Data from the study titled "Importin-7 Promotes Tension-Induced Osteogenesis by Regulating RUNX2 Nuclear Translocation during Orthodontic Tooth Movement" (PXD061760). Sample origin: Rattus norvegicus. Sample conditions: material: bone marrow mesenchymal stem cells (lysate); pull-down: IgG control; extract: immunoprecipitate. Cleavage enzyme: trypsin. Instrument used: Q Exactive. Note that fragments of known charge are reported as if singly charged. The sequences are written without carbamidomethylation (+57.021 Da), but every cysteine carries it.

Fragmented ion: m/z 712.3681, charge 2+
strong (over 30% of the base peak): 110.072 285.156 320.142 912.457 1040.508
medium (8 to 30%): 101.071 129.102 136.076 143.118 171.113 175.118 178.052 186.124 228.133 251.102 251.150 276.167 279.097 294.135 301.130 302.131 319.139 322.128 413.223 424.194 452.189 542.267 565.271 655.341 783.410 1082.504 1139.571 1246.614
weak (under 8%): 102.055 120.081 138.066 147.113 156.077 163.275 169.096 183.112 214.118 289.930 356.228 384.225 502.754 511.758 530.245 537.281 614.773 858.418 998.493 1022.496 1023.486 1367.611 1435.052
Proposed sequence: GLNVQEQLEHTR (99%)
PTMs: none
Calculated monoisotopic mass: 1422.7215 Da
Assignments: 175.118 = y1, 276.167 = y2, 413.223 = y3, 542.267 = y4, 655.341 = y5, 783.410 = y6, 912.457 = y7, 1040.508 = y8, 1139.571 = y9, 171.113 = b2, 285.156 = b3, 384.225 = b4, 1022.496 = y8-H2O, 1023.486 = y8-NH3, 511.758 = y8-H2O²⁺, 143.118 = a2, 356.228 = a4, 186.124 = internal NV-CO, 214.118 = internal NV, 228.133 = internal LN, 101.071 = imm. Q, 102.055 = imm. E, 110.072 = imm. H